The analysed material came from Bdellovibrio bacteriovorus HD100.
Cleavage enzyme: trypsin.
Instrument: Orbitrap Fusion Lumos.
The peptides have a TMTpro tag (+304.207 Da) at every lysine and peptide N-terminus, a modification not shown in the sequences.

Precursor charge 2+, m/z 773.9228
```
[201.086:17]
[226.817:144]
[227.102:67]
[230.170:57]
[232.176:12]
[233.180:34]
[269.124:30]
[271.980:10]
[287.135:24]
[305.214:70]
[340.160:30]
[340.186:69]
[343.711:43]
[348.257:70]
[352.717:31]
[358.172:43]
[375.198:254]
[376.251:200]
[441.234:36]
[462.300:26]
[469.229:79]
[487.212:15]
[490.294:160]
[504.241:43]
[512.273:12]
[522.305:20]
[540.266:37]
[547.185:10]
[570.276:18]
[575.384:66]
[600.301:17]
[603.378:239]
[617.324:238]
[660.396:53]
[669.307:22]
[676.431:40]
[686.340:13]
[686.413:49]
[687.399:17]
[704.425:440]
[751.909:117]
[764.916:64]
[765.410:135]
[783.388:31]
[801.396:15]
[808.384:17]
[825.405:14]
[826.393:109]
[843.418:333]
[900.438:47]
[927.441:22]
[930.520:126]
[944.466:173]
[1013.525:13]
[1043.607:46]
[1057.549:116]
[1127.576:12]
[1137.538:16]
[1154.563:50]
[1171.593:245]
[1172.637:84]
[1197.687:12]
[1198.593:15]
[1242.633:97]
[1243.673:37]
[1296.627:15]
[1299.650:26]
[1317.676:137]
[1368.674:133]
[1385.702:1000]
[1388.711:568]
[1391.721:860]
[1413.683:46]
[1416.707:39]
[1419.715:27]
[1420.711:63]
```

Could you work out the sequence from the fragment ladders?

At charge 2+, a precursor m/z of 773.9228 gives a neutral mass of 1545.831 Da.

Reading the y ions from the C-terminus, with water plus a proton (19.018) as the start:
y? 375.198: +356.180 = an unassigned stretch
y? 504.241: +129.043 = E
y? 617.324: +113.083 = L/I
y? 843.418: +226.094 = a gap that fits E + P (order open)
y? 944.466: +101.048 = T
y? 1057.549: +113.083 = L/I
y? 1171.593: +114.044 = N
The gap from the last y ion to the whole peptide (MH+) is 375.25, which corresponds to A with the terminal +304.21

The b ions, taken from the N-terminus, build up from a proton (1.007):
b1 376.251: +375.244 = A with the terminal +304.21
b2 490.294: +114.043 = N
b3 603.378: +113.084 = L/I
b4 704.425: +101.047 = T
b6 930.520: +226.095 = a gap that fits E + P (order open)
b7 1043.607: +113.087 = L/I
b8 1172.637: +129.030 = E
b9 1243.673: +71.036 = A
Remainder from the last b ion to MH+ minus water: 285.15 = a gap that fits E + R, or V + W (order open)

Putting the steps together: ANLT(226.095 Da)LEA(285.15 Da). This is not a full sequence. Read L as L or I.

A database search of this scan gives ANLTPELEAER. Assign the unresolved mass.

The gap of 226.095 is PE, calculated 226.095.
The gap of 285.15 is ER, calculated 285.144.
The peptide's calculated mass is 1545.832 Da.

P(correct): 99%
Assignments:
y3 375.198
y4 504.241
y5 617.324
y7 843.418
y8 944.466
y9 1057.549
y10 1171.593
b1 376.251
b2 490.294
b3 603.378
b4 704.425
b6 930.520
b7 1043.607
b8 1172.637
b9 1243.673
y2-NH3 287.135
y3-NH3 358.172
y4-NH3 487.212
y5-NH3 600.301
y7-H2O 825.405
y7-NH3 826.393
y8-NH3 927.441
y10-NH3 1154.563
b4-H2O 686.413
b4-NH3 687.399
a1 348.257
a2 462.300
a3 575.384
a4 676.431
precursor-H2O^2 764.916
precursor-NH3^2 765.410
internal-EA 201.086
internal-PE 227.102
internal-PEL 340.186
internal-LTPE 441.234
internal-PELE 469.229
internal-PELEA 540.266
internal-PELEAE 669.307
whole tag 305.214